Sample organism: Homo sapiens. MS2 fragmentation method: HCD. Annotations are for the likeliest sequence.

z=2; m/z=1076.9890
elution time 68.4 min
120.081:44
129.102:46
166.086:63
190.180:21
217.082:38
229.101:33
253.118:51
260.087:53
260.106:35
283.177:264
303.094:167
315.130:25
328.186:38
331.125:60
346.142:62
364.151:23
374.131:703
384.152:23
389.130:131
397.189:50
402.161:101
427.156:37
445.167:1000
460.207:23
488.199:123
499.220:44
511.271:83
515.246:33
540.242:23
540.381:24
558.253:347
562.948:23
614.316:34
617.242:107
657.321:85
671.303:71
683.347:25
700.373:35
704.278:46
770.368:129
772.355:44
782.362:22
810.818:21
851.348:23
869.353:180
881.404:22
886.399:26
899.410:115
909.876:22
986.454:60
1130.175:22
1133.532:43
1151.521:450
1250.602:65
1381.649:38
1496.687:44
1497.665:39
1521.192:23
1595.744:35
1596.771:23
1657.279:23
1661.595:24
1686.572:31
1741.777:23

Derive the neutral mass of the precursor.
Using (m/z − 1.00728) × 2, the mass is 2151.963 Da.

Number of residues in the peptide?
Length: 20 residues.

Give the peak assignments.
  166.086 y1 +F
  253.118 y2 +S
  869.353 y7
  1151.521 y10 +PGK
  1250.602 y11 +V
  1381.649 y12 +M
  1595.744 y14 +VD
  303.094 b3 +[+43.0058]-SGD
  374.131 b4 +A
  445.167 b5 +A
  558.253 b6 +I
  657.321 b7 +V
  772.355 b8 +D
  364.151 y3-H2O
  851.348 y7-H2O
  427.156 b5-H2O
  540.242 b6-H2O
  217.082 internal ES
  229.101 internal PM
  260.106 internal C[+57.0215]V
  283.177 internal PGK
  315.130 internal GDAA
  328.186 internal IVD
  346.142 internal VDM
  389.130 internal PMC[+57.0215]
  488.199 internal PMC[+57.0215]V
  511.271 internal PGKPM
  617.242 internal PMC[+57.0215]VE
  671.303 internal PGKPMC[+57.0215]
  704.278 internal PMC[+57.0215]VES
  120.081 imm(F)

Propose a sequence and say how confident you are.
#1 [+43.0058]-SGDAAIVDMVPGKPMC[+57.0215]VESF [high, 99%]

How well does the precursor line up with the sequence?
By calculation the m/z is 1076.9892, which means an error of -0.2 ppm.

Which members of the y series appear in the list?
y1, y2, y7, y10, y11, y12 and y14.